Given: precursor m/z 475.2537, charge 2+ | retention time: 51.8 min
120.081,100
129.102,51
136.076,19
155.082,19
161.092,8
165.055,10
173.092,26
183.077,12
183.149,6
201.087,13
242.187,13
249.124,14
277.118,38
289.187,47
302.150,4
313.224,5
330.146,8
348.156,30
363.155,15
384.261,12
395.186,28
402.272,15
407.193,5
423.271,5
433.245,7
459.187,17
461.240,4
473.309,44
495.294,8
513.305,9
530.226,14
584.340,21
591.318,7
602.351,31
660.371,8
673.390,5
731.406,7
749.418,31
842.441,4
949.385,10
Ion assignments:
120.081 → Imm-F
161.092 → y2
173.092 → a2
183.077 → b2-H2O
201.087 → b2
242.187 → IK internal
249.124 → FE-CO internal
277.118 → FE internal
289.187 → y3
313.224 → AIK internal
330.146 → b3-H2O
348.156 → b3
384.261 → y4-H2O
402.272 → y4
459.187 → b4-H2O
461.240 → FEAI internal
473.309 → y5
530.226 → b5-H2O
584.340 → y6-H2O
602.351 → y6
731.406 → y7-H2O
749.418 → y7
842.441 → b8-H2O
Top candidate: EAFEAIKAA (confident)
Elemental formula: C43H68N10O14
Theoretical neutral mass: 948.4916 Da
Matched intensity: 70%
Source protein: Large ribosomal subunit protein mL63 (MRPL57, Q9BQC6)
Organism: Homo sapiens
Precursor neutral mass: 948.493 Da
Stretches of unproven order: E1-A2

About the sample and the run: Taxon: Homo sapiens. Sample details: material: primary tumor tissue (colon); clinical group: colorectal adenocarcinoma; extract: HLA class I peptides (W6/32 immunoprecipitation). Digestion protocol: none (no protease). Instrument = Orbitrap Ascend.